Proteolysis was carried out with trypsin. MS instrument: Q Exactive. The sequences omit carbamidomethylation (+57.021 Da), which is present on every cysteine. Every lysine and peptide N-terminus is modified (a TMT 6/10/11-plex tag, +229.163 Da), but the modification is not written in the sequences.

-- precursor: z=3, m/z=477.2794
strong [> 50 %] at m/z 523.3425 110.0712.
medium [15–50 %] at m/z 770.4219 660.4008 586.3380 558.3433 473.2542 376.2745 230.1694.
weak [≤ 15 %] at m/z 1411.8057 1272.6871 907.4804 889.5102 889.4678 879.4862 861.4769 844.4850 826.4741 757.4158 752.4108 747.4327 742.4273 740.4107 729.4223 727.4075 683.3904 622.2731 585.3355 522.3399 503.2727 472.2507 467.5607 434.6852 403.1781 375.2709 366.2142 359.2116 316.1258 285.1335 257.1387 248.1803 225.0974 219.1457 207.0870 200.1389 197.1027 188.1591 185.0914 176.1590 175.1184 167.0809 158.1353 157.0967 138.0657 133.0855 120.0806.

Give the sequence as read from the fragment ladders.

A neutral mass of 1428.816 Da follows from the precursor at m/z 477.2794 with charge 3+.

y series, read from the C-terminus, starting from water plus a proton (19.018):
y1 376.2745: +357.2567 = K(+229.16)
y2 523.3425: +147.0680 = F
y3 660.4008: +137.0583 = H
y4 747.4327: +87.0319 = S
y5 844.4850: +97.0523 = P
Difference between MH+ and the last y ion: 585.34 = an unassigned stretch

Take a proton (1.007) as the start and read the b series from the N-terminus:
b1 359.2116: +358.2043 = E with the terminal +229.16
b2 473.2542: +114.0426 = N
b3 586.3380: +113.0838 = L/I
b4 683.3904: +97.0524 = P
b5 770.4219: +87.0315 = S
b6 907.4804: +137.0585 = H
The gap from the last b ion to the whole peptide (MH+, less water) is 504.33, which corresponds to a gap, perhaps F + K(+229.16)

Matched peptide: ENLPSHFK. Calculated mass: 1428.813 Da. Telling L from I takes more than these masses.

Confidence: very high
Peak annotations: 110.0712 -> immonium H | 523.3425 -> y2+ | 473.2542 -> b2+ | 586.3380 -> b3+ | 376.2745 -> y1+ | 660.4008 -> y3+ | 770.4219 -> b5+ | 558.3433 -> a3+ | 230.1694 -> cleaved tag | 747.4327 -> y4+ | 752.4108 -> b5-H2O+ | 359.2116 -> b1+ | 844.4850 -> y5+ | 742.4273 -> a5+ | 683.3904 -> b4+ | 879.4862 -> a6+ | 120.0806 -> immonium F | 285.1335 -> internal HF | 907.4804 -> b6+ | 257.1387 -> internal HF-CO | 729.4223 -> y4-H2O+ | 225.0974 -> internal SH | 157.0967 -> internal PS-CO | 185.0914 -> internal PS | 207.0870 -> internal SH-H2O | 197.1027 -> internal SH-CO | 826.4741 -> y5-H2O+ | 889.4678 -> b6-H2O+ | 167.0809 -> internal PS-H2O